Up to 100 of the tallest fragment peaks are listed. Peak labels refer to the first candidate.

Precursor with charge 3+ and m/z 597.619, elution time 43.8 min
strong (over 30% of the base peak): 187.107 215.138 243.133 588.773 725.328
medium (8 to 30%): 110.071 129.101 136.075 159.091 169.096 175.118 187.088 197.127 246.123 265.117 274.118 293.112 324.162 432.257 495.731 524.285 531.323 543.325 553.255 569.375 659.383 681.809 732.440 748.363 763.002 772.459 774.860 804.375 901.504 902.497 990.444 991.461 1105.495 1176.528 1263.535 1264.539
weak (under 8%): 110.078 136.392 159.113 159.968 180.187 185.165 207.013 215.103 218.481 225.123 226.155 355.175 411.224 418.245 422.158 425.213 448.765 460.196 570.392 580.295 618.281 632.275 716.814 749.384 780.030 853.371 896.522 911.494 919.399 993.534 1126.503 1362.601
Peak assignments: y2 (187.11), y3 (324.16), y5 (524.29), y7 (748.36), y10²⁺ (495.73), y11 (1105.50), y11²⁺ (553.26), y12 (1176.53), y12²⁺ (588.77), y13 (1362.60), y13²⁺ (681.81), y14²⁺ (725.33), y15²⁺ (774.86), b2 (243.13), y2-H2O (169.10), y14-NH3²⁺ (716.81), b2-H2O (225.12), b4-H2O (411.22), a2 (215.14), internal-SW-CO (246.12), internal-SW (274.12), internal-HSSI (425.21), Imm-H (110.07), Imm-W (159.09)
Putative peptide: ELVSWADGGQHSSIHPA (near certain)
Modified residues: none
Calculated mass: 1789.8384 Da
Cleavages seen: 10 of 16
Protein: Nucleoside diphosphate kinase, mitochondrial (NME4, O00746)
Location: 171-187
Taxon: Homo sapiens

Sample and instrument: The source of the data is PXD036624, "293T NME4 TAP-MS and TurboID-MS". Species sampled: Homo sapiens. Sample details: strain: HEK293T; material: cells; treatment: bait: NME4. Digest: trypsin. Instrument: Q Exactive HF (fragmentation by HCD).